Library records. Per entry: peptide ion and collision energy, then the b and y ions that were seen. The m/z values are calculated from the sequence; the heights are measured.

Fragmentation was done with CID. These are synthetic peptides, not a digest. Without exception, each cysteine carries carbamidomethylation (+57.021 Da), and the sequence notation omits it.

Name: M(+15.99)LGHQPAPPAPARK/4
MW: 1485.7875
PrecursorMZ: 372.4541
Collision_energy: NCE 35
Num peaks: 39
101.743 1 y2+++
125.422 3 y3+++
147.113 30 y1
152.111 3 y2++
181.452 7 y5+++
228.107 25 b4++
236.156 780 y4++
246.154 97 y7+++
261.127 85 b2
269.833 11 y8+++
292.136 258 b5++
302.184 174 y9+++
303.214 23 y2
318.148 10 b3
320.200 283 y6++
374.251 7 y3
376.181 95 b7++
390.556 37 y11+++
404.245 109 y8++
409.563 999 y12+++
424.708 849 b8++
447.258 333 y13+++
447.568 333 b13+++
452.772 624 y9++
455.207 137 b4
471.304 838 y4
473.234 183 b9++
508.753 285 b10++
516.801 50 y10++
542.341 51 y5
583.266 30 b5
585.331 9 y11++
592.798 1 b12++
639.394 97 y6
670.383 9 y13++
680.318 2 b6
736.446 14 y7
751.356 62 b7
848.408 1 b8

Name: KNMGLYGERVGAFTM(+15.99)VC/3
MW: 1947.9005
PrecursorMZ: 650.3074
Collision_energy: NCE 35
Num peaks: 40
216.107 1 b4++
243.145 5 b2
278.117 54 y2
354.181 2 b6++
374.186 4 b3
425.152 22 y3
431.207 2 b4
447.213 3 b8++
525.263 40 b9++
526.200 50 y4
528.752 12 y9++
544.291 21 b5
574.798 25 b10++
593.273 17 y10++
603.308 30 b11++
621.784 18 y11++
638.827 83 b12++
673.268 24 y5
703.316 10 y12++
707.354 7 b6
712.361 148 b13++
744.305 10 y6
762.885 80 b14++
764.376 36 b7
788.368 16 y14++
801.327 15 y7
836.403 482 b15++
853.889 36 y15++
885.937 999 b16++
893.419 5 b8
900.395 12 y8
910.910 26 y16++
1049.520 1 b9
1056.496 2 y9
1148.588 1 b10
1185.539 1 y10
1242.561 1 y11
1276.647 1 b12
1405.624 1 y12
1524.763 1 b14

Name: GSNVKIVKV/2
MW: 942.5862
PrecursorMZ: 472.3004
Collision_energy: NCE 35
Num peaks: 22
145.061 16 b2
243.637 1 b5++
246.181 267 y2
259.104 101 b3
293.718 5 y5++
300.179 3 b6++
343.252 9 y6++
345.250 95 y3
349.713 6 b7++
358.172 177 b4
400.274 224 y7++
413.761 158 b8++
443.790 90 y8++
458.334 119 y4
486.267 32 b5
586.429 314 y5
599.351 195 b6
685.497 93 y6
698.420 999 b7
799.540 47 y7
826.515 97 b8
886.572 1 y8

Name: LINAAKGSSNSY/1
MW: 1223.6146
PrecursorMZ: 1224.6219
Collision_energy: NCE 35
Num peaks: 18
341.218 7 b3
383.156 3 y3
412.255 81 b4
470.188 6 y4
483.293 332 b5
557.220 7 y5
611.388 146 b6
614.242 64 y6
668.409 305 b7
742.337 999 y7
755.441 338 b8
813.374 430 y8
842.473 178 b9
884.411 322 y9
956.516 394 b10
998.454 679 y10
1043.548 370 b11
1111.538 45 y11